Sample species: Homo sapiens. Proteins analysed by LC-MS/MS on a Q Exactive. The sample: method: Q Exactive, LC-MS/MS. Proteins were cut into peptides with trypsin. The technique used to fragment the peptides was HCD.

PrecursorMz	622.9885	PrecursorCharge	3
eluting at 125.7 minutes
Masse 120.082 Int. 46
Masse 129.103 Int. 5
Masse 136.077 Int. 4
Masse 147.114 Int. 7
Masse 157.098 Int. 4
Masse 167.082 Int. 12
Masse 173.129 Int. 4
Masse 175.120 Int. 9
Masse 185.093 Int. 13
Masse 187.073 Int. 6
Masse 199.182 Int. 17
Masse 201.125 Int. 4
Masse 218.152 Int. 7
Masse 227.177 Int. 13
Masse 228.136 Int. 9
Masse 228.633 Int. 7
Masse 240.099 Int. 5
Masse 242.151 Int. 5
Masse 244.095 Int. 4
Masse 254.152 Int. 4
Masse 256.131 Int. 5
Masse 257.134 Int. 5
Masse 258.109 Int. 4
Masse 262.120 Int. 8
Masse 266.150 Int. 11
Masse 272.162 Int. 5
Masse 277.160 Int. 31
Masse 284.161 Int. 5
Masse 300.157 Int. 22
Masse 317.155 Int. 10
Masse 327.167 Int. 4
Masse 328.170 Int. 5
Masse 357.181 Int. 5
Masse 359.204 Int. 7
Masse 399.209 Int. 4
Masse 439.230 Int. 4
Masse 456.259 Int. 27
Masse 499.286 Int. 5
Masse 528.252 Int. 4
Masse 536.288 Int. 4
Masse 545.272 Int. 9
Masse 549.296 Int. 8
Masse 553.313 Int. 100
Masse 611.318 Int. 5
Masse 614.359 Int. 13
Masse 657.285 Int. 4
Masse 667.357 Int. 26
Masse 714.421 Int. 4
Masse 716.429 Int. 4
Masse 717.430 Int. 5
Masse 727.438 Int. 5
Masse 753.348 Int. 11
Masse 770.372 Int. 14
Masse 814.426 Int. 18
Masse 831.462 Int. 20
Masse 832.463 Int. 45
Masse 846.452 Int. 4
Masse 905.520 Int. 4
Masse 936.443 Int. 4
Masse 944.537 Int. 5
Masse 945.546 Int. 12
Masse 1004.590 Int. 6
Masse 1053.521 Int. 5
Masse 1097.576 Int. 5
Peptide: LNEQEGVPSVFNPPPSR
Assignment confidence: 0.99
Mass error: +8.8 ppm | Protein: FAS-associated factor 2 (FAF2, Q96CS3) | Position in protein: 51-67 | Organism: Homo sapiens | Order not fixed by the main ion series: L1-N2, Q4-V7, P8-V10, P15-S16
Fragment assignments: imm F = 120.082, internal GV-28 = 129.103, internal GV = 157.098, internal PS-18 = 167.082, y1 = 175.120, internal PS = 185.093, internal EG = 187.073, b2 = 228.136, y4^2 = 228.633, internal EQ-18 = 240.099, internal NE = 244.095, internal GVP = 254.152, internal EQ = 258.109, internal FN = 262.120, internal VPS-18 = 266.150, y5^2 = 277.160, internal VPS = 284.161, b3 = 357.181, y3 = 359.204, y4-17 = 439.230, y4 = 456.259, y5-17 = 536.288, internal PSVFN = 545.272, y10^2 = 549.296, y5 = 553.313, y6 = 667.357, b7-17 = 753.348, b7 = 770.372, y7 = 814.426, b9-18 = 936.443, b10 = 1053.521, y10 = 1097.576